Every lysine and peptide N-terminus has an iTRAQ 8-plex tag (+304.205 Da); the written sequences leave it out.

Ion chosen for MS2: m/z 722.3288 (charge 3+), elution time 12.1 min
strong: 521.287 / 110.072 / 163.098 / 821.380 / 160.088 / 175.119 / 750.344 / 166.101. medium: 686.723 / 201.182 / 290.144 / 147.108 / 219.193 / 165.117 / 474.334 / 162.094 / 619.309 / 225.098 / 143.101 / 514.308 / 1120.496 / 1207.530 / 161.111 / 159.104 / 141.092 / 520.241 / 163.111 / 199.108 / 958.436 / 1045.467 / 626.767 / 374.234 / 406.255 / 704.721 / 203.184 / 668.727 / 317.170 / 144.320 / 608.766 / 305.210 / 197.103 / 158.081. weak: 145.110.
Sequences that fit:
1. TDPEGSGGDSHAMVTEDR [secure, 99%]
Modified residues: only the fixed ones; Molecular formula: C79[13C]7H137N26[15N]O36S; Precursor mass error: +0.0 ppm; Explained intensity: 50%; Bond coverage: 10 of 17; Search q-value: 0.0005; Organism: Acanthochromis polyacanthus; Neutral mass: 2163.965 Da; Order not fixed by the main ion series: P3-D9, T15-E16
Ions assigned: 175.119 -> y1+; 290.144 -> y2+; 520.241 -> y4+; 619.309 -> y5+; 750.344 -> y6+; 821.380 -> y7+; 958.436 -> y8+; 1045.467 -> y9+; 406.255 -> b1+; 521.287 -> b2+; 1120.496 -> b9+; 1207.530 -> b10+; 197.103 -> int. SH-CO; 225.098 -> int. SH; 110.072 -> H immonium; 305.210 -> whole tag

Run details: The sample under study is from Acanthochromis polyacanthus. The proteins had been digested by trypsin. What were the spectra measured on? Q Exactive HF.